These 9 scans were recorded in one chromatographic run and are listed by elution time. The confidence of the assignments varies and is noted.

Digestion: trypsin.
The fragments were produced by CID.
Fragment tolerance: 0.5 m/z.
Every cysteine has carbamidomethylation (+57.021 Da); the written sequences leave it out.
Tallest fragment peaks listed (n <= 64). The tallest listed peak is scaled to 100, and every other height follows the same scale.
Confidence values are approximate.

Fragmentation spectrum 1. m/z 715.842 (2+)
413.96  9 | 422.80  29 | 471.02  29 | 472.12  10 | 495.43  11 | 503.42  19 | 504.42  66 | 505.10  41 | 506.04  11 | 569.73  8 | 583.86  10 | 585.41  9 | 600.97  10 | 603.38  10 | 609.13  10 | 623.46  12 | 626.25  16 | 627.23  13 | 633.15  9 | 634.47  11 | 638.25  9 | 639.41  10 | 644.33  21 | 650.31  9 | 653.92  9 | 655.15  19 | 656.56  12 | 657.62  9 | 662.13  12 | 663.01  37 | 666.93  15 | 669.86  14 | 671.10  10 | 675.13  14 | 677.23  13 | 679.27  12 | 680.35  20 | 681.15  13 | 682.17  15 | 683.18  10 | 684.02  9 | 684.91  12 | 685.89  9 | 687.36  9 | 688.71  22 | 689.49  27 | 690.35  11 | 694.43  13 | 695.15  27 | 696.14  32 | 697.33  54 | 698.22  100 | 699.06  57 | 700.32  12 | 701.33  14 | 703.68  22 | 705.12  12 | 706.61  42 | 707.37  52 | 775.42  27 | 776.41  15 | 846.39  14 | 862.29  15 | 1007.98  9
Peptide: none found

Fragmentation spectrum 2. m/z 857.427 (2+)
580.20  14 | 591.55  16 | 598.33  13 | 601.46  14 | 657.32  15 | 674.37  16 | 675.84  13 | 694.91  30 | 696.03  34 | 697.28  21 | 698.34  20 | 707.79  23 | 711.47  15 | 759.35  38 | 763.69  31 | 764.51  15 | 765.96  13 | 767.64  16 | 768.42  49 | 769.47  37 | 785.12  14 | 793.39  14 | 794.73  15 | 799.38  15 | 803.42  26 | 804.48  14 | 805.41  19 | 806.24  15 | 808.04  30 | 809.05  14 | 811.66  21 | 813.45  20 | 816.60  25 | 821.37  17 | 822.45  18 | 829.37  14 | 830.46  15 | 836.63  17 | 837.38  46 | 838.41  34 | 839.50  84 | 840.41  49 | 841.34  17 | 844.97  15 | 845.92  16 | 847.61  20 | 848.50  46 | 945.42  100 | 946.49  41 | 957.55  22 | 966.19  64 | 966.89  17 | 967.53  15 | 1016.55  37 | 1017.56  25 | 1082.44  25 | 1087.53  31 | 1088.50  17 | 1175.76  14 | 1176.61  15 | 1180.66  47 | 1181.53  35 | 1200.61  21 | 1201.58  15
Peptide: VADQVLAASPGDEDAVR selected as M+1
Match confidence: 60%
Other contenders: nothing close
Explained peaks: 945.42 y9; 768.42 b8; 946.49 y9 13C; 1016.55 y10; 1087.53 y11; 1017.56 y10 13C; 1200.61 y12; 1088.50 y11 13C; 1201.58 y12 13C; 598.33 a6

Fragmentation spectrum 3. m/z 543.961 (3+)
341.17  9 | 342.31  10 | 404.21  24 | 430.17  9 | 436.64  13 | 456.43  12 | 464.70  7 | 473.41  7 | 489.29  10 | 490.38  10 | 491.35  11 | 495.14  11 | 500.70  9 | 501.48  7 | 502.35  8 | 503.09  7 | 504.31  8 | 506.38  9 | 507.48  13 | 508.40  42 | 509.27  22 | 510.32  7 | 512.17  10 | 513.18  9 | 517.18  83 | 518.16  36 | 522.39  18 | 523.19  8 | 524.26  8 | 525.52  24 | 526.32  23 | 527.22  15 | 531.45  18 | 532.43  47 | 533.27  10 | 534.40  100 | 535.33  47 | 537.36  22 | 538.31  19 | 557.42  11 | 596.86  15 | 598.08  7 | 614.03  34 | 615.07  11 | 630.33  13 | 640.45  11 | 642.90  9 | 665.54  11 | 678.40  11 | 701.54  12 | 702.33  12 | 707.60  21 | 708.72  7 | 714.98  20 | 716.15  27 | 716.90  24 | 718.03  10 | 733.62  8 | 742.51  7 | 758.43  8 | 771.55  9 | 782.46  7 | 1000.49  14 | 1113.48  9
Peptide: VVEGGVTETGALLEQK
Match confidence: 85%
Other contenders: nothing close
Chemical formula: C70H120N18O26
Cleavages seen: 9 of 15
Explained peaks: 517.18 y4; 518.16 y4 13C; 614.03 b13^2; 404.21 y3; 1000.49 b11; 436.64 b9^2; 630.33 y5; 701.54 y6; 456.43 b10-18^2; 678.40 b14^2; 495.14 y9^2; 557.42 b12^2; 771.55 b8; 500.70 b11^2; 430.17 y8^2; 1113.48 b12; 758.43 y7; 733.62 b15-18^2; 742.51 b15^2

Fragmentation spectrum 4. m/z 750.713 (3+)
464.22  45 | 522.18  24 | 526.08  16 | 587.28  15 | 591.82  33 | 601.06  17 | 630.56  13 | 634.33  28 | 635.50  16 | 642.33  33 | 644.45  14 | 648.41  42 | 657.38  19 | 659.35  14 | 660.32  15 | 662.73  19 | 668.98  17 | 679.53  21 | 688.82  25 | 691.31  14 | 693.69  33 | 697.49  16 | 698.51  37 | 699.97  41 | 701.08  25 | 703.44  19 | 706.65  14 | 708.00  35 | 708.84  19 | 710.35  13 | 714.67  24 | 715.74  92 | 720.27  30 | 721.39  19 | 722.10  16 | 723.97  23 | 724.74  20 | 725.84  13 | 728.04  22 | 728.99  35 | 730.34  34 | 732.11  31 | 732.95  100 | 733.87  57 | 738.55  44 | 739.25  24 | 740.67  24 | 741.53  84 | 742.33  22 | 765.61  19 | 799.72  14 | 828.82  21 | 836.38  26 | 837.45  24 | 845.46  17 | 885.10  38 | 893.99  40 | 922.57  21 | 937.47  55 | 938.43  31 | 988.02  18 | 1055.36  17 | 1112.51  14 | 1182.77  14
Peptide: IQTDKDN(deam)GIITITDSGIGMTR
Match confidence: 70%
Other contenders: IQ(deam)TDKDNGIITITDSGIGMTR - 10%
The doubt is over which residue is modified.
Explained peaks under the best match: 937.47 y9; 464.22 y4; 893.99 b17^2; 885.10 b17-18^2; 708.00 b13^2; 938.43 y9 13C; 634.33 y6; 836.38 y8; 922.57 b18^2; 721.39 y7; 657.38 b12^2; 765.61 b14^2; 988.02 b19^2; 601.06 b11^2; 526.08 y10^2

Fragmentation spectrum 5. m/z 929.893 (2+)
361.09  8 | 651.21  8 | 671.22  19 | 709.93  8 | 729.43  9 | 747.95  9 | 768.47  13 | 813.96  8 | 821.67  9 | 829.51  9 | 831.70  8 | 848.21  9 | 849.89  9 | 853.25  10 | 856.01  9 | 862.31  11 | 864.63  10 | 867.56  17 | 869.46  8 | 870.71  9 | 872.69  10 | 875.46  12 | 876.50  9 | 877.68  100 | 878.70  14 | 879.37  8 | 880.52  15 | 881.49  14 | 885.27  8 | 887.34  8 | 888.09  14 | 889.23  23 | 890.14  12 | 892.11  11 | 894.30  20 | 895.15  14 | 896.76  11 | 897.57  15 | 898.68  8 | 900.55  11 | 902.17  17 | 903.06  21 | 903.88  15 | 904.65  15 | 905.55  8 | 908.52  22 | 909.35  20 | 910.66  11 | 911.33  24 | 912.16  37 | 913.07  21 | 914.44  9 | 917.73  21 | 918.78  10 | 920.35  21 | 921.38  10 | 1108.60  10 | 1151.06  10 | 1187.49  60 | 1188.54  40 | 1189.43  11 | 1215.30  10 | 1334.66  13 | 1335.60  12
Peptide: CAEYFPCSTYFEGVK selected as M+1
Match confidence: 45%
Other contenders: nothing close
Explained peaks: 1187.49 y10; 1188.54 y10 13C; 920.35 precursor-18^2; 671.22 b5; 1334.66 y11; 768.47 b6; 1335.60 y11 13C; 361.09 b3; 813.96 y13^2

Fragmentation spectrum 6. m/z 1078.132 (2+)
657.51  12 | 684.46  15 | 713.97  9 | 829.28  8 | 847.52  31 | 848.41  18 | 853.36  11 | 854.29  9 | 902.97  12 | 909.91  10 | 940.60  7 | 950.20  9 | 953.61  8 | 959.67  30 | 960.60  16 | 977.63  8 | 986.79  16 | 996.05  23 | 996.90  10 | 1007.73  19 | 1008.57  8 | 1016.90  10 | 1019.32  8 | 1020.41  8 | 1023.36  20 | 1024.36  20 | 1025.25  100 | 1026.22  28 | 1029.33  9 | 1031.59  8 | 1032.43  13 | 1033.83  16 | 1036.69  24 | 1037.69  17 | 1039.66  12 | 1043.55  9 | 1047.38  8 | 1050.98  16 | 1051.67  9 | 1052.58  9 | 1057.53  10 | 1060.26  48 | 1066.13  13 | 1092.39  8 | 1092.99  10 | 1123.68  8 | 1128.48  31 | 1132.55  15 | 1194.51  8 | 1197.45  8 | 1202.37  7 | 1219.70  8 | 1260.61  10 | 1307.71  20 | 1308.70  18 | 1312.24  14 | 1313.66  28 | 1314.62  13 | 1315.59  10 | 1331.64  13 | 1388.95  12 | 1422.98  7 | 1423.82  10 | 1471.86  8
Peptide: LVAGGLAGAIAQTAIYPIDLVK selected as M+1
Match confidence: 90%
Other contenders: nothing close
Chemical formula: C100H168N24O28
Cleavages seen: 7 of 21
Explained peaks: 847.52 y7; 1307.71 b15; 1308.70 b15 13C; 848.41 y7 13C; 960.60 y8; 684.46 y6; 1132.55 y10; 1331.64 y12; 1260.61 y11; 1031.59 y9; 1123.68 b13

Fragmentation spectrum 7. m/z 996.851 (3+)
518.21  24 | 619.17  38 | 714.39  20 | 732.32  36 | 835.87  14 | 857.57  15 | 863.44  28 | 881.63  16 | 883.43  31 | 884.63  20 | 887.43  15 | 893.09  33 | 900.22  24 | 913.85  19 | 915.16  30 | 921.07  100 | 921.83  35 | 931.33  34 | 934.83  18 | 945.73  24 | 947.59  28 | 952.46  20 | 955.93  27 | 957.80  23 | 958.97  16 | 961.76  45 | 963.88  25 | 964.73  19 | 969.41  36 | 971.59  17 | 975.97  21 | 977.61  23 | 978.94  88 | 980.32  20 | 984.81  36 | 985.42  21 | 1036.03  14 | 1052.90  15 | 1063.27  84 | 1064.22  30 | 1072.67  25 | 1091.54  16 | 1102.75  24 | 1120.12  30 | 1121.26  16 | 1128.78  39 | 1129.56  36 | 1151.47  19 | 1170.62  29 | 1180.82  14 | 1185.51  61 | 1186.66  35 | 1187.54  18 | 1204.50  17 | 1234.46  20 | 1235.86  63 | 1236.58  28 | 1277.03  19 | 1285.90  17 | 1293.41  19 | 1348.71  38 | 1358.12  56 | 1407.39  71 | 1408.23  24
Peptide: ILGSLSSCPDKDIVVEALN(deam)LMLTDEVR
Match confidence: 75%
Other contenders: nothing close
Explained peaks: 1063.27 b20^2; 1407.39 b26^2; 1235.86 b23^2; 1185.51 b22^2; 1358.12 b25^2; 1128.78 b21^2; 619.17 y5; 732.32 y6; 893.09 b17^2; 863.44 y7; 518.21 y4; 980.32 y17^2; 1293.41 b24^2; 1204.50 y10; 1091.54 y9; 857.57 b16^2; 835.87 y22^3

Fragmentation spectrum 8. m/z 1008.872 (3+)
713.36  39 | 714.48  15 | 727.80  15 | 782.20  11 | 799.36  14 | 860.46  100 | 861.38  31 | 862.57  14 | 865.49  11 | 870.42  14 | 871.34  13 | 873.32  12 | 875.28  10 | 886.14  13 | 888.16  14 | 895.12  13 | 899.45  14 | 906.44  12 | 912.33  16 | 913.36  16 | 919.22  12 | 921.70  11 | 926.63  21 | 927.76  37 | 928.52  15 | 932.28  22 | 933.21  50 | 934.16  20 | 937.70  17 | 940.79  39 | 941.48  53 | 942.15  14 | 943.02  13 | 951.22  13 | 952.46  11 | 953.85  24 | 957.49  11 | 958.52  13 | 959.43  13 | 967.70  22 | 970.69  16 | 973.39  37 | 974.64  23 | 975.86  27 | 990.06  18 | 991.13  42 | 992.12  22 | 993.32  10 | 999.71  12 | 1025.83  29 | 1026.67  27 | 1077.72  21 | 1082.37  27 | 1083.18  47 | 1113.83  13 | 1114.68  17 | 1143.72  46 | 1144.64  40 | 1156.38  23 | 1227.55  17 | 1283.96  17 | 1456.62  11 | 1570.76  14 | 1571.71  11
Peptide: QVVALCQAPFLLDDPNVGLIFPADAIAR selected as M+1
Match confidence: 80%
Other contenders: QVVALCQAPFLLDDPN(deam)VGLIFPADAIAR - 10%
Deamidation and a 13C precursor both add about 1 Da.
Explained peaks under the best match: 860.46 y8; 941.48 b17^2; 1143.72 y11; 1144.64 y11 13C; 713.36 y7; 973.39 y9; 861.38 y8 13C; 1156.38 b21^2; 1077.72 y20^2; 1114.68 b10; 1227.55 b11; 714.48 y7 13C; 727.80 y14^2; 799.36 b7; 1570.76 b14; 899.45 y17^2; 870.42 b8; 1571.71 b14 13C

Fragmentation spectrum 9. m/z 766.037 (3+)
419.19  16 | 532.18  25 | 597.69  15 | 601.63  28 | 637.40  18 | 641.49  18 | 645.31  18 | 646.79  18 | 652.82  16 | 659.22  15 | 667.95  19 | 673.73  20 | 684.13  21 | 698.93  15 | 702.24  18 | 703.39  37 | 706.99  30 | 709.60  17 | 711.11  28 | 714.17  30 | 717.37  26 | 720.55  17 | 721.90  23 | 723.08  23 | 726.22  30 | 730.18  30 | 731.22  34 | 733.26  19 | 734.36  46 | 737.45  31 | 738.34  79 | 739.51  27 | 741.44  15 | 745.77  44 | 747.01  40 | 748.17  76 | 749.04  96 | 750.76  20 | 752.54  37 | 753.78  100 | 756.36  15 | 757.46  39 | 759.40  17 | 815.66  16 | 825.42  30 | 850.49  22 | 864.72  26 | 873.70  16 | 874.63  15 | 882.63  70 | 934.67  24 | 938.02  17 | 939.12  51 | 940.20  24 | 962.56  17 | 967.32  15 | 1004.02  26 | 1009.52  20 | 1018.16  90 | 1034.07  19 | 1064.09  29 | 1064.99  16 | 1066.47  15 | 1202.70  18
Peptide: FLPSDNNEIFDIMNLLEDR selected as M+1
Match confidence: 45%
Other contenders: FIPSDNNEIFDIMNLLEDR selected as M+1 - 45%
The sequence fits with Ile and with Leu.
Explained peaks under the best match: 1018.16 y17^2; 882.63 b15^2; 939.12 b16^2; 703.39 b12^2; 532.18 y4; 646.79 b11^2; 645.31 y5; 759.40 y6; 419.19 y3; 741.44 y6-18